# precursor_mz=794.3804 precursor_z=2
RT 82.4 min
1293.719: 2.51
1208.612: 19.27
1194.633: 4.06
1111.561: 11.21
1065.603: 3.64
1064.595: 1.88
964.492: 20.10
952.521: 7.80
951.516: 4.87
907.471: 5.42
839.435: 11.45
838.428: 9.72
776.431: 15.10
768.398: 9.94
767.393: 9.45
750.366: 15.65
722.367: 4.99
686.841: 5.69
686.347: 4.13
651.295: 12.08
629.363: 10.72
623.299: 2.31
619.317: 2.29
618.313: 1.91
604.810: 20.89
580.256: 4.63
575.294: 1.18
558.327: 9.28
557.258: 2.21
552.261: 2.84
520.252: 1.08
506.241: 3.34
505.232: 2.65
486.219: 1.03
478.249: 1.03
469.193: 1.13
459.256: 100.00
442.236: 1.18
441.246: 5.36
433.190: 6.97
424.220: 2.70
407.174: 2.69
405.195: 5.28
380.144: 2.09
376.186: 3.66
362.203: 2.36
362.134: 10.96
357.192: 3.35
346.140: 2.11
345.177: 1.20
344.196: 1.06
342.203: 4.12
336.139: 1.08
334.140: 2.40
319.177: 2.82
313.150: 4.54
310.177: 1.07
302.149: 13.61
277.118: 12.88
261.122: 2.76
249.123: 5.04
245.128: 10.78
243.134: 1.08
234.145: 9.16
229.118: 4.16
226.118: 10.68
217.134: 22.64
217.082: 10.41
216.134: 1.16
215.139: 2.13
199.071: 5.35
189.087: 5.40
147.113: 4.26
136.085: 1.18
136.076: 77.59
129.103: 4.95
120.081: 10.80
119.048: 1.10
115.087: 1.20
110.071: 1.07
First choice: DTYPFGMFAVPQSK, probability 99%
Calculated mass: 1586.7439 Da
Error: +1.5 ppm
Share of listed intensity explained: 73%
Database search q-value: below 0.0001
Neutral mass: 1586.746 Da
Residues whose order the peaks leave open: D1-T2
Ion assignments: {"120.081": "imm F", "129.103": "y1-18", "136.076": "imm Y", "147.113": "y1", "189.087": "a2", "199.071": "b2-18", "216.134": "y2-18", "217.082": "b2", "217.134": "internal-PF-28", "226.118": "internal-PQ", "234.145": "y2", "245.128": "internal-PF", "261.122": "internal-YP", "302.149": "internal-PFG", "313.150": "internal-PQS", "336.139": "internal-FGM", "344.196": "y3-18", "345.177": "y3-17", "362.134": "b3-18", "362.203": "y3", "380.144": "b3", "407.174": "internal-GMFA", "433.190": "internal-PFGM", "441.246": "y4-18", "459.256": "y4", "558.327": "y5", "580.256": "internal-PFGMF", "604.810": "y11^2+", "629.363": "y6", "651.295": "internal-PFGMFA", "686.347": "y12^2+", "776.431": "y7", "907.471": "y8", "964.492": "y9", "1111.561": "y10", "1208.612": "y11"}

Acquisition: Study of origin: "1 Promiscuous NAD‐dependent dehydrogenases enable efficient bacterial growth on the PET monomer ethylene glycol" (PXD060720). Material from Paracoccus denitrificans SD1 was analysed. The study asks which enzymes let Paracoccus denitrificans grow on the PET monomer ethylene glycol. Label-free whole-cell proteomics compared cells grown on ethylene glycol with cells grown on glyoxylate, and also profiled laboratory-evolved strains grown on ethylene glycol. The sample: material: cells. The protein sample was treated with trypsin for digestion. The instrument was Orbitrap Exploris 480, and the fragmentation method was HCD.